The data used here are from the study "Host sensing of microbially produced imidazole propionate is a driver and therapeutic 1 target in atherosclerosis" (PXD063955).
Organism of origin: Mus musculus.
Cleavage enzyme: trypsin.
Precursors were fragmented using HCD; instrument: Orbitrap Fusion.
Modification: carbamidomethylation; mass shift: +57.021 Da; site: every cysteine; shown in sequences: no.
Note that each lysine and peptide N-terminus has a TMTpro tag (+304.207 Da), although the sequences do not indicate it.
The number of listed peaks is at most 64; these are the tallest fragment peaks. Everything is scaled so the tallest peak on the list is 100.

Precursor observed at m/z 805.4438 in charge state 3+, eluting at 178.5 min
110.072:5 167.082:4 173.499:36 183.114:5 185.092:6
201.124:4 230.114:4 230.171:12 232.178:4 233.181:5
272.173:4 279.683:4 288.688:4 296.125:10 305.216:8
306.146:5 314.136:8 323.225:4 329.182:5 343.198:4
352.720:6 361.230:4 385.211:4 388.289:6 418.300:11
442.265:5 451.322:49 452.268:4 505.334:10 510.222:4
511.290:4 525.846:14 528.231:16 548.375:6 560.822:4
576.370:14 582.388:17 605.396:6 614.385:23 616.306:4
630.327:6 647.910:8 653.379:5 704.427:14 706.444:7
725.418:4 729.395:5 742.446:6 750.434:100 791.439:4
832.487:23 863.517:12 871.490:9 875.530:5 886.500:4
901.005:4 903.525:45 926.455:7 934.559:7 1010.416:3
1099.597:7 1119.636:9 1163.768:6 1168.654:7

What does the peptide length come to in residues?
16 residues long.

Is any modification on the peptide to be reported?
No, none to report.

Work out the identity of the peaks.
296.125 = internal PSE-H2O, 305.216 = cleaved tag, 314.136 = internal PSE, 418.300 = b1, 451.322 = y1, 505.334 = b2, 528.231 = internal PSEVD, 548.375 = a3, 576.370 = b3, 614.385 = y2, 704.427 = b4, 725.418 = y3-NH3, 742.446 = y3, 832.487 = b5, 871.490 = y4, 875.530 = a6, 886.500 = b6-NH3, 903.525 = b6, 1099.597 = y6

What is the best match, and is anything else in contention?
ISAQQAPSEVDLEQYK 0.99